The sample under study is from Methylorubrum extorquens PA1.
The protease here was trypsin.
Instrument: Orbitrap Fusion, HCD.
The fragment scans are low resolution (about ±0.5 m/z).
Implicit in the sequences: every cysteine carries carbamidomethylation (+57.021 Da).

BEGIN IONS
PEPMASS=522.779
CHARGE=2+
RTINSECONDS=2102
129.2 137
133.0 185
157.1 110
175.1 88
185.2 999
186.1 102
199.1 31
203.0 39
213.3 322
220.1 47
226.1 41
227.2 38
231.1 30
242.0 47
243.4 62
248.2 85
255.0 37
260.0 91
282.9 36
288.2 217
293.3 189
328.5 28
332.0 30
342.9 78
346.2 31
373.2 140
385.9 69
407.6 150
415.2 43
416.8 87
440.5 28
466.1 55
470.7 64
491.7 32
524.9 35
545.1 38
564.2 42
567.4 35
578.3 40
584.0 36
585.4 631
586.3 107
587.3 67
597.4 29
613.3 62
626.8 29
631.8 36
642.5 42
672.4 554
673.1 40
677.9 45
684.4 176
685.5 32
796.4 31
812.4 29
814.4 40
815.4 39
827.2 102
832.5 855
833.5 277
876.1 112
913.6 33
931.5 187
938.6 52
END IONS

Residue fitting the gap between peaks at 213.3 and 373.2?
Subtraction gives 159.9, which matches the residue mass of cysteine (C) with carbamidomethylation (160.0).

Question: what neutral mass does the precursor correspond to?
Using (m/z − 1.00728) × 2, the mass is 1043.543 Da.

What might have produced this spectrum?
IVCSPAELR 99%

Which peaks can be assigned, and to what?
- 185.2: a2
- 832.5: y7
- 585.4: y5
- 672.4: y6
- 213.3: b2
- 833.5: y7 isotope
- 288.2: y2
- 293.3: y5^2+
- 931.5: y8
- 373.2: b3
- 157.1: y1-18
- 586.3: y5 isotope
- 175.1: y1
- 416.8: y7^2+
- 814.4: y7-18
- 567.4: y5-18
- 913.6: y8-18

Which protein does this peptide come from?
EfeO-type cupredoxin-like domain-containing protein (TK0001_1967, A0A2N9AMM4), residues 50 to 58; the same sequence is also encoded elsewhere (other genes: 1).

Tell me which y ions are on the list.
y1, y2, y5, y6, y7 and y8.

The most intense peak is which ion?
It is a2 at m/z 185.2: the first 2 residues (IV), charge 1+, minus CO.